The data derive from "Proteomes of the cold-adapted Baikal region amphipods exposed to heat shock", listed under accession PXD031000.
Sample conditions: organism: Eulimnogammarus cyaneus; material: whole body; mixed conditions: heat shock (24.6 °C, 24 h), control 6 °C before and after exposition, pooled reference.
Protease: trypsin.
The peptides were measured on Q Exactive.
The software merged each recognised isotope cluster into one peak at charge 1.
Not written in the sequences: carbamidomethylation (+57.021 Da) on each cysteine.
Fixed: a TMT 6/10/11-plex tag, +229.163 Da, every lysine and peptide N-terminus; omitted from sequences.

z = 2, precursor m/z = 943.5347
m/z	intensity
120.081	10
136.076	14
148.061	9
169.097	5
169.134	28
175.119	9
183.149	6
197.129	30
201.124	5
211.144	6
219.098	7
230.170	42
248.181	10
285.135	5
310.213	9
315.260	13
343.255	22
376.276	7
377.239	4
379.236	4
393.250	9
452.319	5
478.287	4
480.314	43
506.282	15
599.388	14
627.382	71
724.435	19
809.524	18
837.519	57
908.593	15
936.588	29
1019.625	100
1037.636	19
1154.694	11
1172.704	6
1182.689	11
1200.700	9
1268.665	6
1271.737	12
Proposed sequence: IHFPLVTYAPVISAE - 0.99
Monoisotopic mass: 1885.0552 Da
Error: -0.2 ppm
Intensity explained: 89%
Backbone bonds with an ion: 11 of 14
Specificity: one end was not made by the enzyme
Peak annotations: immonium F 120.081; immonium Y 136.076; y_1 148.061; int(AP) 169.097; int(PV-CO) 169.134; int(PL-CO) 183.149; int(PV) 197.129; int(VT) 201.124; int(PL) 211.144; y_2 219.098; tag ion 230.170; int(HF) 285.135; int(PLV) 310.213; a_1 315.260; b_1 343.255; a_2 452.319; b_2 480.314; a_3 599.388; b_3 627.382; b_4 724.435; a_5 809.524; b_5 837.519; a_6 908.593; b_6 936.588; b_7-H2O 1019.625; b_7 1037.636; a_8 1172.704; b_8-H2O 1182.689; b_8 1200.700; b_9 1271.737